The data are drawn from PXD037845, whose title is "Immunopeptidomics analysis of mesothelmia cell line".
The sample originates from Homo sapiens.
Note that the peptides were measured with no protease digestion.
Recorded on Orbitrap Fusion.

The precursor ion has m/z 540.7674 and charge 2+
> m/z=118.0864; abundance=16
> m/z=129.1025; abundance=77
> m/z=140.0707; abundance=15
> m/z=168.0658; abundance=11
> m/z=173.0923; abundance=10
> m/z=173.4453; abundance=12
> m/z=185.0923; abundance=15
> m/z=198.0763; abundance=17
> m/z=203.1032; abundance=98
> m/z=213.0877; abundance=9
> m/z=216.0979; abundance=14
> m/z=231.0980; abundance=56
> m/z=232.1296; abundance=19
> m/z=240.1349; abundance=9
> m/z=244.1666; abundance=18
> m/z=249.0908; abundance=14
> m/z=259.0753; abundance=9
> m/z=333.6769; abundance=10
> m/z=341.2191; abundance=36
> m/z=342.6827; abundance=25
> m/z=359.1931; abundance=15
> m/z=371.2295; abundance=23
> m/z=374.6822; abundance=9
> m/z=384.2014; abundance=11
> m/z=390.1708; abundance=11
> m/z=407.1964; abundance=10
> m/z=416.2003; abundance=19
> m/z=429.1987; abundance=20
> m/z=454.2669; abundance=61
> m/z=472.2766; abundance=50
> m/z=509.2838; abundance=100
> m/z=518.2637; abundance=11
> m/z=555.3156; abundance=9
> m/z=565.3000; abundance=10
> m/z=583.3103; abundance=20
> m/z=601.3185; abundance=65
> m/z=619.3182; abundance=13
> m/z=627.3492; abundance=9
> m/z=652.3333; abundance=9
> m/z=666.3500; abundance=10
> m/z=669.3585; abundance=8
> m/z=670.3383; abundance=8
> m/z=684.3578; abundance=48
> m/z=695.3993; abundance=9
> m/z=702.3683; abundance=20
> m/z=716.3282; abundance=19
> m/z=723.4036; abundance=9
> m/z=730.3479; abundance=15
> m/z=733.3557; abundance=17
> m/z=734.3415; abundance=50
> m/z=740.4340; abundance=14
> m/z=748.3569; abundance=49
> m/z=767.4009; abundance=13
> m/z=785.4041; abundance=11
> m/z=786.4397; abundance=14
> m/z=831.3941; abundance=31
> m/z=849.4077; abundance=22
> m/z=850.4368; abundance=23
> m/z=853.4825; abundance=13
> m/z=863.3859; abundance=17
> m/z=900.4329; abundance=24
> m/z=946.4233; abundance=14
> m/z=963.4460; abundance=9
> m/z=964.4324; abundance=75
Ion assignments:
203.1032 a2
601.3185 b5
454.2669 b4-H2O
231.0980 b2
472.2766 b4
748.3569 b6
684.3578 b6-CH4SO
831.3941 b7-H2O
371.2295 int(EKL)
850.4368 y7
849.4077 b7
583.3103 b5-H2O
232.1296 y2
416.2003 b7-H2O²⁺
118.0864 y1
730.3479 b6-H2O
359.1931 b3
786.4397 y7-CH4SO
946.4233 b8-NH3
518.2637 int(KLEM[Oxidation])
390.1708 int(LEM[Oxidation])
785.4041 b7-CH4SO
374.6822 b6²⁺
963.4460 b8
213.0877 b2-H2O
Sequence: TEKLEM[Oxidation]TNV
Estimated confidence: 99%
Modified residues: oxidation on M6
Formula: C44H77N11O18S
Monoisotopic mass: 1079.5169 Da
Mass error: +3.1 ppm
Matched intensity: 48%
Precursor neutral mass: 1079.520 Da
Stretches of unproven order: T1-E2